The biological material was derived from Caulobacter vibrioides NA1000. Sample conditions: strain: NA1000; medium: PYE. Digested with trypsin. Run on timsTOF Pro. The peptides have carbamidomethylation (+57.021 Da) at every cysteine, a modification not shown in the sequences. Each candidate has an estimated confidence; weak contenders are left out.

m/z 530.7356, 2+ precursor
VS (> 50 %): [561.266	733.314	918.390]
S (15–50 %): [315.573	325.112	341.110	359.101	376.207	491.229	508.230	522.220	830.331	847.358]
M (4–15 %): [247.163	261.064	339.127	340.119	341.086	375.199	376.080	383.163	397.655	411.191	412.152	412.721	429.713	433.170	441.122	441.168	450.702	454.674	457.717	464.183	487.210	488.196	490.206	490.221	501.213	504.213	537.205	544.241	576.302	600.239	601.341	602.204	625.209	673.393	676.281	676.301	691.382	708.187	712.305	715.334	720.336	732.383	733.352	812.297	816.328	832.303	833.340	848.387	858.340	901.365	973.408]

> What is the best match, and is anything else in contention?
AAANGDADEAR
Confidence: 0.99

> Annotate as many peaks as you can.
y3 375.20
y9-H2O^2+ 450.70
y4 490.22
precursor-NH3^2+ 522.22
y5-NH3 544.24
y5 561.27
y6 676.28
y7 733.31
y8-NH3 830.33
y8 847.36
y9-NH3 901.37
y9 918.39

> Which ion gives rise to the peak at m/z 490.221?
That peak, m/z 490.221, is y4: the last 4 residues (DEAR), charge 1+.

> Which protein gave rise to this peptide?
HemY domain membrane protein (CCNA_00073, A0A0H3C3P8), residues 375 to 385.

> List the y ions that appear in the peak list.
y3, y4, y5, y6, y7, y8 and y9.